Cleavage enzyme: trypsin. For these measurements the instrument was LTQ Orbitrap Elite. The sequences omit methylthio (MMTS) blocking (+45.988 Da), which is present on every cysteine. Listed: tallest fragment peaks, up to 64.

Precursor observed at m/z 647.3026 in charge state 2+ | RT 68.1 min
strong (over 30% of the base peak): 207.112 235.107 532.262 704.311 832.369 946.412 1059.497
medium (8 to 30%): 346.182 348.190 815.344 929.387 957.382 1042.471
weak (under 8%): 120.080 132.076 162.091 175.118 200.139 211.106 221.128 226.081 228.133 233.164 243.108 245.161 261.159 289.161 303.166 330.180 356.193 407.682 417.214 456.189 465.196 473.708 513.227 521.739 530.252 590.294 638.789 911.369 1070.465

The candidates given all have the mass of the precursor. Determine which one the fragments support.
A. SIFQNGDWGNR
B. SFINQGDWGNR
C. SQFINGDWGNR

Answer B: SFINQGDWGNR.

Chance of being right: 99%
Identified fragments: Imm-F at 120.080, y1+ at 175.118, internal IN-CO at 200.139, a2+ at 207.112, internal IN at 228.133, internal FI-CO at 233.164, b2+ at 235.107, internal NQ at 243.108, internal FI at 261.159, y2+ at 289.161, b3-H2O+ at 330.180, y3+ at 346.182, b3+ at 348.190, internal INQ at 356.193, y7-H2O++ at 407.682, y8-NH3++ at 465.196, y8++ at 473.708, y9-NH3++ at 521.739, y9++ at 530.252, y4+ at 532.262, b5+ at 590.294, precursor-NH3++ at 638.789, y6+ at 704.311, y7-NH3+ at 815.344, y7+ at 832.369, y8-NH3+ at 929.387, y8+ at 946.412, y9-NH3+ at 1042.471, y9+ at 1059.497